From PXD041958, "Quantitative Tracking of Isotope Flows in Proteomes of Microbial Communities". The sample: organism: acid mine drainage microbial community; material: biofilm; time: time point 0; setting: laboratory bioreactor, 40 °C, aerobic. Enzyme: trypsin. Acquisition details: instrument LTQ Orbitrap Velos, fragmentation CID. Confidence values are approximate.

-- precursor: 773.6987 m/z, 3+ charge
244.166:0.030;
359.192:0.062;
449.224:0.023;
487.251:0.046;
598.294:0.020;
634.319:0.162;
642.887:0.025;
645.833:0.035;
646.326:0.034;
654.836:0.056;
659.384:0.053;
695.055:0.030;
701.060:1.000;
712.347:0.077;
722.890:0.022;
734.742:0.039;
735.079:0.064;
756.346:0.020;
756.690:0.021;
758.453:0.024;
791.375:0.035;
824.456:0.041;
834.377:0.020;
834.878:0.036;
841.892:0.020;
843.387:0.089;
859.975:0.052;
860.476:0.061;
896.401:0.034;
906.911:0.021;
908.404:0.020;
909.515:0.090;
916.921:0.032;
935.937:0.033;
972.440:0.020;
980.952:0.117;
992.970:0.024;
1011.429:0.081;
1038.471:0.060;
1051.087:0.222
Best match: GFMLSTTGKANSLDMMFQDPK - 99%
Chemical formula: C100H159N25O32S3
Precursor error: -0.1 ppm
Intensity explained: 39%
Bond coverage: 10 of 20
Observed mass: 2318.074 Da
Residues the ladder does not order: G1-L4, S5-T6, G8-S12, P20-K21
Peak annotations: y2 at 244.17 | y3 at 359.19 | b4 at 449.22 | y4 at 487.25 | b12++ at 598.29 | y5 at 634.32 | b13-H2O++ at 645.83 | b13-NH3++ at 646.33 | b13++ at 654.84 | b14++ at 712.35 | y14++ at 791.38 | b16-H2O++ at 834.38 | b16-NH3++ at 834.88 | y15++ at 841.89 | b16++ at 843.39 | y7 at 896.40 | b17-NH3++ at 908.40 | b17++ at 916.92 | y17++ at 935.94 | b18-NH3++ at 972.44 | b18++ at 980.95 | y8 at 1011.43 | b19++ at 1038.47